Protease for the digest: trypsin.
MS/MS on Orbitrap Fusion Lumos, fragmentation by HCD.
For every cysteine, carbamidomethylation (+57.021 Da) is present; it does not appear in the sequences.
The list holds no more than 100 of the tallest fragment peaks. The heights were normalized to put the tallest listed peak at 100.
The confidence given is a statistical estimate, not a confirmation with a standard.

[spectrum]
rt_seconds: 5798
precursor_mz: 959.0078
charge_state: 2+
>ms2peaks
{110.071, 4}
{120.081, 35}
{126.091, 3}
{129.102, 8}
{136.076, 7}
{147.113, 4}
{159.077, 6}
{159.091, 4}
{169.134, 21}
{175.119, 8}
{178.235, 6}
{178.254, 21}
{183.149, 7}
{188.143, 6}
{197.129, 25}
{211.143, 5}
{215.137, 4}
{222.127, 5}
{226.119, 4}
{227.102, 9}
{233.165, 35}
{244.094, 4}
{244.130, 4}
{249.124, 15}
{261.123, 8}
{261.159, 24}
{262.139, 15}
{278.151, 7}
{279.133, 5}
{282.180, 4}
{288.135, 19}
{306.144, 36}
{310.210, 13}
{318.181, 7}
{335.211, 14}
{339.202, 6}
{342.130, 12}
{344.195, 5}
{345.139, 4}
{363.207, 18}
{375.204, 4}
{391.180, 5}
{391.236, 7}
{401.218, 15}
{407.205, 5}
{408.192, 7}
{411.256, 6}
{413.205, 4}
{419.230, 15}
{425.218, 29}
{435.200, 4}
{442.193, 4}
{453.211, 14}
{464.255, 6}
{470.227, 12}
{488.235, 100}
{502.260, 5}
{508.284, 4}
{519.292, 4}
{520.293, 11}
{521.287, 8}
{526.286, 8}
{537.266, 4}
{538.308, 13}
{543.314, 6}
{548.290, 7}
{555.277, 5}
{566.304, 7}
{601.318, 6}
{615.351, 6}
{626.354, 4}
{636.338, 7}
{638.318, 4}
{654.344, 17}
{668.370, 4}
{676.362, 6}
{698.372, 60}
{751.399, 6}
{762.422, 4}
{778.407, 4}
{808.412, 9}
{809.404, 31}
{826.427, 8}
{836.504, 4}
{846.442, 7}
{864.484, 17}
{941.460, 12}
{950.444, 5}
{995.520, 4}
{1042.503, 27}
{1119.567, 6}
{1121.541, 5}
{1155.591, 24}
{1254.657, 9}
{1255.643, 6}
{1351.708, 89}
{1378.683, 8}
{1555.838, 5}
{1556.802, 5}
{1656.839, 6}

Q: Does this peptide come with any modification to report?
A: No, none.

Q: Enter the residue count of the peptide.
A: It has 17 residues.

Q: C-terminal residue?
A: Lysine, symbol K.

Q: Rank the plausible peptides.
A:
* IFTGFPVITDQPLPEDK (confident)

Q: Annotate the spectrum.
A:
* 120.081 = Imm-F
* 129.102 = y1-H2O
* 147.113 = y1
* 159.077 = int. TG
* 169.134 = int. PV-CO
* 183.149 = int. PL-CO
* 197.129 = int. PV
* 211.143 = int. PL
* 215.137 = int. IT
* 226.119 = int. QP
* 227.102 = int. PE
* 233.165 = a2
* 244.094 = int. DQ
* 244.130 = y2-H2O
* 249.124 = int. FT
* 261.159 = b2
* 262.139 = y2
* 288.135 = int. FTG-H2O
* 306.144 = int. FTG
* 310.210 = int. PVI
* 339.202 = int. QPL
* 342.130 = int. PED
* 344.195 = b3-H2O
* 345.139 = int. TDQ
* 391.180 = y3
* 391.236 = a4
* 401.218 = b4-H2O
* 419.230 = b4
* 442.193 = int. TDQP
* 453.211 = int. FTGF
* 470.227 = y4-H2O
* 488.235 = y4
* 526.286 = int. PVITD
* 548.290 = b5-H2O
* 566.304 = b5
* 601.318 = y5
* 654.344 = int. PVITDQ
* 676.362 = y12²⁺
* 698.372 = y6
* 762.422 = b7
* 778.407 = y14²⁺
* 808.412 = y7-H2O
* 809.404 = y7-NH3
* 826.427 = y7
* 941.460 = y8
* 1042.503 = y9
* 1155.591 = y10
* 1254.657 = y11
* 1351.708 = y12
* 1656.839 = y15

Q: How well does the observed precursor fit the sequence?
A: Since the calculated m/z is 959.0038, the error works out to +4.1 ppm.